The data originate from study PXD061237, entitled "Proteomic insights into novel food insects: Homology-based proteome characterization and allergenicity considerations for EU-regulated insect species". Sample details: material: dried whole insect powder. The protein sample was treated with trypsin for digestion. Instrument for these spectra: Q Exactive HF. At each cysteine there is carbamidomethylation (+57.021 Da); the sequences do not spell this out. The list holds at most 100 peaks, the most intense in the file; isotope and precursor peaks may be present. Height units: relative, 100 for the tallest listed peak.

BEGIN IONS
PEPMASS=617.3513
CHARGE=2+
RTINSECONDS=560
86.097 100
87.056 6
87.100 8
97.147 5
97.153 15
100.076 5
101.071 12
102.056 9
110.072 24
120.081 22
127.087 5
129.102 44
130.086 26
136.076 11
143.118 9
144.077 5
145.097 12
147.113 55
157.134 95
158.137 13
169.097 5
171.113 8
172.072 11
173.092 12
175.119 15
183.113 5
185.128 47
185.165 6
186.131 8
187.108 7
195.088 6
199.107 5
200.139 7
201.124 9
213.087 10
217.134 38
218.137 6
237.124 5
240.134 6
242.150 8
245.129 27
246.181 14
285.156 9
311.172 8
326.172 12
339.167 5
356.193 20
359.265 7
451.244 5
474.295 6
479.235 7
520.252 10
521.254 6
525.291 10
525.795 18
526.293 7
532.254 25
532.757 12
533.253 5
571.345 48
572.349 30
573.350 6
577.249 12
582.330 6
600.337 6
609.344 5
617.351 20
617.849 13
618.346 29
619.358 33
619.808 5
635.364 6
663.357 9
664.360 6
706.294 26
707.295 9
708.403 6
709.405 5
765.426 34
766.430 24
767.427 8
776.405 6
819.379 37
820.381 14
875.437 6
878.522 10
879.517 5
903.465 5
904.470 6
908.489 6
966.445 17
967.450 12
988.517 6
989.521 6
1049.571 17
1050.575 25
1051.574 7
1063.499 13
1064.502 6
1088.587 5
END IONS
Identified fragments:
imm L/I	86.097
a2	157.134
y1	147.113
y5	571.345
b2	185.128
y1-H2O	129.102
y7	765.426
y5 iso1	572.349
y1-NH3	130.086
imm H	110.072
y7 iso1	766.430
b4	356.193
p++	617.351
y10	1049.571
y2	246.181
p++ iso1	617.849
a2 iso1	158.137
int PDI	326.172
int GN	172.072
int PD	213.087
y10++	525.291
int LG-CO	143.118
int LGN	285.156
b7	663.357
b3	242.150
imm L/I iso1	87.100
b2 iso1	186.131
int LG	171.113
y7 iso2	767.427
y3	359.265
b9	875.437
b10	988.517
b7 iso1	664.360
y5 iso2	573.350
y4	474.295
b10 iso1	989.521
a7	635.364
int GH	195.088
y6	708.403
imm N	87.056
b4-NH3	339.167
y6 iso1	709.405
int GN-CO	144.077
ID: ALGNIGHPDIVK [99%]
Modifications: none
Elemental formula: C55H92N16O16
Precursor error: +0.3 ppm
Share of listed intensity explained: 56%
Cleavages seen: 10 of 11
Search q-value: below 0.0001
Measured neutral mass: 1232.688 Da